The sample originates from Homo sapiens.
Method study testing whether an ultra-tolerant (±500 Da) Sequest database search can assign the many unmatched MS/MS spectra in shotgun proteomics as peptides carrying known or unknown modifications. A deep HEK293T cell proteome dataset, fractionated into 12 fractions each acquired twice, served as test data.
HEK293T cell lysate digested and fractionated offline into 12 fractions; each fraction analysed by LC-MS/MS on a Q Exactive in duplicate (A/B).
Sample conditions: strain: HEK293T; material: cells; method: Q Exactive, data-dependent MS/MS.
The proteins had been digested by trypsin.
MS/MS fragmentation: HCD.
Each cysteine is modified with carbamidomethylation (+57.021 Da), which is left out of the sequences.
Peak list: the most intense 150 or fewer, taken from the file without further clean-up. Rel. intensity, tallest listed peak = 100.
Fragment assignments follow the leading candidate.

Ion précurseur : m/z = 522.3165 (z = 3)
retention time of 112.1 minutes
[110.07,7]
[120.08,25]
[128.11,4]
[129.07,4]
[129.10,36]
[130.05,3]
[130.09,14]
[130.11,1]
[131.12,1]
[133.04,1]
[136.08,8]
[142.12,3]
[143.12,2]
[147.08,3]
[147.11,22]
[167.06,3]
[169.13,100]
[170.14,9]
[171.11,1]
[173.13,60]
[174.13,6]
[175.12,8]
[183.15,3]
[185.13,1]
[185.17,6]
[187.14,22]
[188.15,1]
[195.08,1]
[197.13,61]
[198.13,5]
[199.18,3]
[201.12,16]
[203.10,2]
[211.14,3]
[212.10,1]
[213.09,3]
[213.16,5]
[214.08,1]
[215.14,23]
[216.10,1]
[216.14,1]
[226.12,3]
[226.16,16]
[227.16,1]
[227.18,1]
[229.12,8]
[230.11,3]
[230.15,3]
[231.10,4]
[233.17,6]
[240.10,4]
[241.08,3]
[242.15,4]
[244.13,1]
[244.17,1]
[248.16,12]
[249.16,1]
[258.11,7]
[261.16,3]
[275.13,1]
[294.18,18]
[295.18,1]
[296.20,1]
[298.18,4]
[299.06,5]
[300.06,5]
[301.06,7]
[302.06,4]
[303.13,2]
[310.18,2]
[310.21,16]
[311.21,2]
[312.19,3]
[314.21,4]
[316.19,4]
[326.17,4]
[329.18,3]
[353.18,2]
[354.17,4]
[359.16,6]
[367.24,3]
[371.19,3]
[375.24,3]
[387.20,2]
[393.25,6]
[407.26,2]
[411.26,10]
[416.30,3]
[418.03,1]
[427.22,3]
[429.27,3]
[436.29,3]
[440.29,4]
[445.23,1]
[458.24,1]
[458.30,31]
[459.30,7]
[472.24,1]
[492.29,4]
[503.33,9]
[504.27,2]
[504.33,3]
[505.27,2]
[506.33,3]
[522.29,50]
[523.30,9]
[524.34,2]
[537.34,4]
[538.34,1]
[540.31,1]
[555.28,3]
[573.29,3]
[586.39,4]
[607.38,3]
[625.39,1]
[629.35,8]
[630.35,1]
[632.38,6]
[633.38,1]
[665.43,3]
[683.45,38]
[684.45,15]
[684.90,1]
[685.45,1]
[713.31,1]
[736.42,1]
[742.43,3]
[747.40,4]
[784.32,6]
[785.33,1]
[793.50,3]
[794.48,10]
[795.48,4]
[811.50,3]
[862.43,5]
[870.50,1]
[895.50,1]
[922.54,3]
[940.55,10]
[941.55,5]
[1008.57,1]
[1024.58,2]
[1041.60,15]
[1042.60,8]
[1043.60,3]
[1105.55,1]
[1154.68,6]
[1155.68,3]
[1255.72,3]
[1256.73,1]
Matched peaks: 147.11 y1; 248.16 y2; 458.30 y4; 586.39 y5; 683.45 y6; 811.50 y7; 940.55 y8; 1041.60 y9; 1154.68 y10; 1255.72 y11; 684.90 y12 2+; 197.13 b2; 310.21 b3; 411.26 b4; 524.34 b5; 625.39 b6; 129.10 y1-H2O; 130.09 y1-NH3; 230.15 y2-H2O; 440.29 y4-H2O; 665.43 y6-H2O; 793.50 y7-H2O; 794.48 y7-NH3; 922.54 y8-H2O; 1024.58 y9-NH3; 393.25 b4-H2O; 506.33 b5-H2O; 607.38 b6-H2O; 736.42 b7-H2O; 169.13 a2; 183.15 int(PL-CO); 185.17 int(VL-CO); 187.14 int(LT-CO); 203.10 int(TE-CO); 211.14 int(PL); 213.09 int(TE-H2O); 213.16 int(VL); 215.14 int(LT); 226.12 int(QP); 226.16 int(PK); 230.11 int(EQ-CO); 231.10 int(TE); 240.10 int(EQ-H2O); 258.11 int(EQ); 294.18 int(PLT-H2O); 296.20 int(VLT-H2O); 298.18 int(TLT-H2O); 312.19 int(PLT); 314.21 int(VLT); 316.19 int(TLT); 359.16 int(TEQ); 429.27 int(LTLT); 436.29 int(PKPL); 445.23 int(TLTE); 472.24 int(LTEQ); 537.34 int(PKPLT); 130.11 y1-H2O M+1; 170.14 a2 M+1; 188.15 int(LT-CO) M+1; 198.13 b2 M+1; 216.14 int(LT) M+1; 227.16 int(PK) M+1; 249.16 y2 M+1; 295.18 int(PLT-H2O) M+1; 311.21 b3 M+1; 459.30 y4 M+1; 538.34 int(PKPLT) M+1; 684.45 y6 M+1; 685.45 y6 M+2; 795.48 y7-NH3 M+1; 941.55 y8 M+1; 1042.60 y9 M+1; 1043.60 y9 M+2; 1155.68 y10 M+1; 1256.73 y11 M+1
Best match: PVLTLTEQPKPLTK - almost certain, 99%
Calculated mass: 1563.9236 Da | Error: +2.6 ppm | Explained intensity: 63% | Protein: GATOR2 complex protein MIOS (MIOS, Q9NXC5) | Taxon: Homo sapiens | Order taken from the database: P1-V2, P11-L12